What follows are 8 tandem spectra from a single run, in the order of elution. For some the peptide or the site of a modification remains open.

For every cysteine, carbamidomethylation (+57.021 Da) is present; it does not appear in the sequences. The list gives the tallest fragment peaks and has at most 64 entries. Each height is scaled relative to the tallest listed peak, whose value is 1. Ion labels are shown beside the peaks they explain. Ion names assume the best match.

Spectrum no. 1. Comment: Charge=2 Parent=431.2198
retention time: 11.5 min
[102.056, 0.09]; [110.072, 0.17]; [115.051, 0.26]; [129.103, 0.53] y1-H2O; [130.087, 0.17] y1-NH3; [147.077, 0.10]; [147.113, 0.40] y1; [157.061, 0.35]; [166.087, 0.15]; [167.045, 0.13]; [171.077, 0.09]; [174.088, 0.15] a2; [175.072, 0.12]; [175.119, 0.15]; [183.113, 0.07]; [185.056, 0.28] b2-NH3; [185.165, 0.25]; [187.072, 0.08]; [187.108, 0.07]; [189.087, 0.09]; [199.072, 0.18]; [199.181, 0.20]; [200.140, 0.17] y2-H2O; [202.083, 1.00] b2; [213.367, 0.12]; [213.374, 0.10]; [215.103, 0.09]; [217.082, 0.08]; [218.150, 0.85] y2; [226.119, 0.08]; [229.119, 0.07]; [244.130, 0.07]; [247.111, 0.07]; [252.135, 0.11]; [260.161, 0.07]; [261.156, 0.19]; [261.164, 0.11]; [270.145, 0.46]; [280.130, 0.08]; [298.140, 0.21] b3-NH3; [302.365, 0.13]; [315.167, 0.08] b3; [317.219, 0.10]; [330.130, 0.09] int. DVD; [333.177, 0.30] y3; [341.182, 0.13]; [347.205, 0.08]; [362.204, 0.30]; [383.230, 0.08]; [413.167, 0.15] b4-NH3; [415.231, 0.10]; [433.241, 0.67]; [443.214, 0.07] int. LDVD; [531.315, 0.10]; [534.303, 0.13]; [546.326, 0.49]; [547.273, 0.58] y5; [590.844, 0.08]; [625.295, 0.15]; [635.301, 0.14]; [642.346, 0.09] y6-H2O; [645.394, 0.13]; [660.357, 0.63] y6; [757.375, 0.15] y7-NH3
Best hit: SNLDVDAK (highly likely, 85%); another sequence or form (less likely, 15%)
Molecular formula: C35H60N10O15
Monoisotopic mass: 860.4240 Da
Explained intensity: 46%
From protein: Membrane protein insertase YidC (yidC, Q5ZR81)
Apparently also in the isolation window: ESVLATNK/2 at m/z 431.24, with b2 217.082, y2 261.156, y3 362.204, y4 433.241, y5 546.326, y6 645.394

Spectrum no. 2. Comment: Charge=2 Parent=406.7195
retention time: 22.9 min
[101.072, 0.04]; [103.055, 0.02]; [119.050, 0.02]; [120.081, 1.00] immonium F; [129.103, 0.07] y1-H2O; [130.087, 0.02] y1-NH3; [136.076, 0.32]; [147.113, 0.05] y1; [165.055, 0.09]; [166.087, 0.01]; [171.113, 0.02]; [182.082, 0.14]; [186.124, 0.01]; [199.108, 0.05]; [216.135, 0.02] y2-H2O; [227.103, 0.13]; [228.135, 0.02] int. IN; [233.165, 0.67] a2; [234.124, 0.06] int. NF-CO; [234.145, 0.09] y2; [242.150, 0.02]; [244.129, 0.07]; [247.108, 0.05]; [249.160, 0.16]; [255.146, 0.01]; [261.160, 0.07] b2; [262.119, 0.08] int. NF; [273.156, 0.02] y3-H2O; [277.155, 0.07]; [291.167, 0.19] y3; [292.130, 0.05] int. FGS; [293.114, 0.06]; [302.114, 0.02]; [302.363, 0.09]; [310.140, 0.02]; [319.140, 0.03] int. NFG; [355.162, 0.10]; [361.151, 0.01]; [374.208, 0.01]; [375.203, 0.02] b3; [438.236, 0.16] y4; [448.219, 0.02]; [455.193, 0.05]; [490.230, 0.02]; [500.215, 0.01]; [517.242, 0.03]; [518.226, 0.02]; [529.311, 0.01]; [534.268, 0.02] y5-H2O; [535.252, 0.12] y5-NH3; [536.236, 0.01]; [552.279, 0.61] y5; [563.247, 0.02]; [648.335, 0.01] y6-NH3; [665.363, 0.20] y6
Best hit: FINFGSK (highly likely, 95%)
Molecular formula: C39H57N9O10
Monoisotopic mass: 811.4228 Da
Explained intensity: 68%

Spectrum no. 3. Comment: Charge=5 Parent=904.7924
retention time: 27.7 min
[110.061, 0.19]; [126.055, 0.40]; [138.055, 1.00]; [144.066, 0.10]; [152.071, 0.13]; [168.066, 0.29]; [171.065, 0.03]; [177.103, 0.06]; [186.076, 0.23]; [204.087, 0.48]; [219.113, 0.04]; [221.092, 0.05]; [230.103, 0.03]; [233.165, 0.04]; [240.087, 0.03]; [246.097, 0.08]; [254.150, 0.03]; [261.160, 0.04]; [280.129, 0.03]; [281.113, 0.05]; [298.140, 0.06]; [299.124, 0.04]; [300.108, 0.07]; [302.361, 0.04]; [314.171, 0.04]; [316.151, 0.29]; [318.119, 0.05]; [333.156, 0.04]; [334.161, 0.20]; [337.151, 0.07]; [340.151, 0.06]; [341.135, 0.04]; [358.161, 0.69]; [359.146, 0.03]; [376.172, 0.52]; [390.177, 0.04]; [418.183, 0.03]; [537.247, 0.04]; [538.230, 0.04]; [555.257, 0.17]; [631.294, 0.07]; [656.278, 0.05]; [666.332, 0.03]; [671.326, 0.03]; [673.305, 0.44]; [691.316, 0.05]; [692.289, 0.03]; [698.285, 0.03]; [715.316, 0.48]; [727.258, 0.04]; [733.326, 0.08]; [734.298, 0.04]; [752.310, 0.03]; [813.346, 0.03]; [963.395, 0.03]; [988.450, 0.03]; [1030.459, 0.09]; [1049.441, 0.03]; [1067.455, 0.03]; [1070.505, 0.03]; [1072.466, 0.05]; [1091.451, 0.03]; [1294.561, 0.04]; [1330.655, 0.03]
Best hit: unknown

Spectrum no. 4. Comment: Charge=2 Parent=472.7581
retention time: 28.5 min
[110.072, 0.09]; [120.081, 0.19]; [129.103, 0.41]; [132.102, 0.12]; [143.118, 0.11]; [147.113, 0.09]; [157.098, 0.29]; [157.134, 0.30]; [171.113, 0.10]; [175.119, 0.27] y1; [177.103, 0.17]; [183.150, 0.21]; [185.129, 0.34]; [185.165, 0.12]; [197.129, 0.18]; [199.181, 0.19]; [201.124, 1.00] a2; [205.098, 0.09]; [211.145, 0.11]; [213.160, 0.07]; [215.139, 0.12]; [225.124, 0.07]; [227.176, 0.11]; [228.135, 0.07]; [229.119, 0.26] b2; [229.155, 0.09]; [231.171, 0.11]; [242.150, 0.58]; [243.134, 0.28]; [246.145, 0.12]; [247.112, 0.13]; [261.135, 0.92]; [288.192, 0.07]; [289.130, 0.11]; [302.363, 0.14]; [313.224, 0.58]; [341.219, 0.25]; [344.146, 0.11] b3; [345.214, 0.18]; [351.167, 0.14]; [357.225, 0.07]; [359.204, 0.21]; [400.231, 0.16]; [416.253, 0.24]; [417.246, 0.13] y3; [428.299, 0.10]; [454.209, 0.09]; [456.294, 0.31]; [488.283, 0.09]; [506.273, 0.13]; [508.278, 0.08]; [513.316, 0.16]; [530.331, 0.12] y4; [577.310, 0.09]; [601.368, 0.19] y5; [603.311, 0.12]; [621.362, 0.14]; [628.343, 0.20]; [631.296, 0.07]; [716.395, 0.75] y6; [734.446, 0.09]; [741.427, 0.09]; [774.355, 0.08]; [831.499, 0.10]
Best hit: DIDAIIER (more likely than not, 80%); another sequence or form (less likely, 20%)

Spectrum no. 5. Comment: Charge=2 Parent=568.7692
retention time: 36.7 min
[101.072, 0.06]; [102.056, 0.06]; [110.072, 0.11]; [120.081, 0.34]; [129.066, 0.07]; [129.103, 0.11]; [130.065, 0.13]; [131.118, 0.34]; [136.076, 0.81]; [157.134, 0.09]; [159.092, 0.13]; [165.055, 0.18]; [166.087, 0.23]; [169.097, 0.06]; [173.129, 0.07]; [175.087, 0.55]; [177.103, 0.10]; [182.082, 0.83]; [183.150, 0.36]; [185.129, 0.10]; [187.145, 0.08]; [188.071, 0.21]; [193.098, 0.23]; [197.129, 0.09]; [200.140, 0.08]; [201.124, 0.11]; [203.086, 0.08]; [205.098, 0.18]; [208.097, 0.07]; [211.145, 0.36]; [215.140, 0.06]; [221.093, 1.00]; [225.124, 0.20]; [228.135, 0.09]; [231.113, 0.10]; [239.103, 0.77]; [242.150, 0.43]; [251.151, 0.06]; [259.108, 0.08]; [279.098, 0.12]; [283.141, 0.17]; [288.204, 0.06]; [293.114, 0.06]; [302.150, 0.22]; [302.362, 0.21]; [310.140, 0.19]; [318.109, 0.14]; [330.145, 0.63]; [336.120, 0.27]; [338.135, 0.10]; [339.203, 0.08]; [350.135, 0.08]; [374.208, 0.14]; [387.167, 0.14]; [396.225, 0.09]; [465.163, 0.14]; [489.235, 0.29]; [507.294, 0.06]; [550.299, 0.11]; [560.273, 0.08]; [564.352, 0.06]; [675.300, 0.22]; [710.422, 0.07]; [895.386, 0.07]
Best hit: unidentified

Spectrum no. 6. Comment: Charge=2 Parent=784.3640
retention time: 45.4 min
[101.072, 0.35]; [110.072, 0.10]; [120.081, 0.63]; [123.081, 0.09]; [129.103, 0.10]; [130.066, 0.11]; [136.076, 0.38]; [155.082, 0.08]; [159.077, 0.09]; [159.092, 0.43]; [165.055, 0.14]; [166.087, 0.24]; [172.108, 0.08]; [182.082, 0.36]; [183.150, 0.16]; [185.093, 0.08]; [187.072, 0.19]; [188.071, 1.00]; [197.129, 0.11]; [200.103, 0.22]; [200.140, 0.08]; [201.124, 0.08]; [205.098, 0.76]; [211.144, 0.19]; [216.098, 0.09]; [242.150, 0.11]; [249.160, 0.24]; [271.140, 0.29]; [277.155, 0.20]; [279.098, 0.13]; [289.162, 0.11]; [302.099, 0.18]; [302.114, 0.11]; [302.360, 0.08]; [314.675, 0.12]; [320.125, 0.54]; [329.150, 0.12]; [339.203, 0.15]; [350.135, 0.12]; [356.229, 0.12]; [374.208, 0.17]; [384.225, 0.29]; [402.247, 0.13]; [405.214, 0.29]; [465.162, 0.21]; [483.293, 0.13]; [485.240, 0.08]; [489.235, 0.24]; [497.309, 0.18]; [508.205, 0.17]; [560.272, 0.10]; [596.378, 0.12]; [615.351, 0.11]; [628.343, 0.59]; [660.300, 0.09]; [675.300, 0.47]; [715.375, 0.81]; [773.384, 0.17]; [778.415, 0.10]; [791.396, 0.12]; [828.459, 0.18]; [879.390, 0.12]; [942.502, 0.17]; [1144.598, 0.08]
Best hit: no peptide assigned

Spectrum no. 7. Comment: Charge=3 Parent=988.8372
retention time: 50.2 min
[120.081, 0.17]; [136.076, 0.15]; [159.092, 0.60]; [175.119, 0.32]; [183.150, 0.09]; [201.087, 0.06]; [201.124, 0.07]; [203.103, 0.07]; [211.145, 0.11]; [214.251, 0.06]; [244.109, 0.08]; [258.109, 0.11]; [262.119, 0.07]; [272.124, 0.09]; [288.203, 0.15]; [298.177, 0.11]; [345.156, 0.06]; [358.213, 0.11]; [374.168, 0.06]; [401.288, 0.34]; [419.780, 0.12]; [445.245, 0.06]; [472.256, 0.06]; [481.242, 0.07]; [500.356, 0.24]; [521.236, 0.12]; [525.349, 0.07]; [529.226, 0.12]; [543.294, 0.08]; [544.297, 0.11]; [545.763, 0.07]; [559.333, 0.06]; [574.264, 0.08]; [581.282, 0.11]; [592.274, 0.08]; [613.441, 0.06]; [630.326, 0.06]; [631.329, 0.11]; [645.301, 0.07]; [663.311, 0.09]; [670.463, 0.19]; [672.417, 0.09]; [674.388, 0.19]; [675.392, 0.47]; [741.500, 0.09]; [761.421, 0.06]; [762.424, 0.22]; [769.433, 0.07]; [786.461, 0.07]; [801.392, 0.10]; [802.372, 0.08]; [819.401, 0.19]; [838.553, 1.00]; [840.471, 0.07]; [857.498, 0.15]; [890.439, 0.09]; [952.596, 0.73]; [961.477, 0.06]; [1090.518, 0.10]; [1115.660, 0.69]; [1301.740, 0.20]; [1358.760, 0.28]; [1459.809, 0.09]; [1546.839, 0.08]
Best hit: no confident match

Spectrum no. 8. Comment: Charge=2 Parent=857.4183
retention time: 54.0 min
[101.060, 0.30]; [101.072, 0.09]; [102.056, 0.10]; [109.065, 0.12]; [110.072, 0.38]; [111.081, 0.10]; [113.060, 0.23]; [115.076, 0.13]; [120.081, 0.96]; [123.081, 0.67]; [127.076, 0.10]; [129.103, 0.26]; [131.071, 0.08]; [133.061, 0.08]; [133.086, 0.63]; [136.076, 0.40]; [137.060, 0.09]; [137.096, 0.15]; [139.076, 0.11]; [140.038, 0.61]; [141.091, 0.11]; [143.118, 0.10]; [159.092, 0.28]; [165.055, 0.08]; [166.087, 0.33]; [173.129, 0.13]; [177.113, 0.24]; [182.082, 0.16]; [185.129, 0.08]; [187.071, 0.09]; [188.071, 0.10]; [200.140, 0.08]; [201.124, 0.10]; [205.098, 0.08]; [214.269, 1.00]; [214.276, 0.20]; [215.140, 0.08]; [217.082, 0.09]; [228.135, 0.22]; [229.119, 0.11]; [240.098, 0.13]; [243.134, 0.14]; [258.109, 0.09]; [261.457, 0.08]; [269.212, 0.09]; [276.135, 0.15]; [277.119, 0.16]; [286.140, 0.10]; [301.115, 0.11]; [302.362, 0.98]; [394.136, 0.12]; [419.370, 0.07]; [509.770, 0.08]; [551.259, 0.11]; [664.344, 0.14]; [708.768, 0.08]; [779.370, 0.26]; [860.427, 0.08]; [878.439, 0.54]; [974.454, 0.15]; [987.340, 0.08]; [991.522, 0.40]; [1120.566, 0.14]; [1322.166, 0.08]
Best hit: unknown

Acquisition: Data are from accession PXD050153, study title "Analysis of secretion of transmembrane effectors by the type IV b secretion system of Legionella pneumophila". The analysed material came from Legionella pneumophila. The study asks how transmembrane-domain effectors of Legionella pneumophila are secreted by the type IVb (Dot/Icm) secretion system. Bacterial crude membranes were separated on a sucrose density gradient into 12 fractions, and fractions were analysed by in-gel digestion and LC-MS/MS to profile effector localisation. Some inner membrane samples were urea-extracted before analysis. The protein sample was treated with trypsin for digestion. Data were collected with HCD fragmentation on Q Exactive.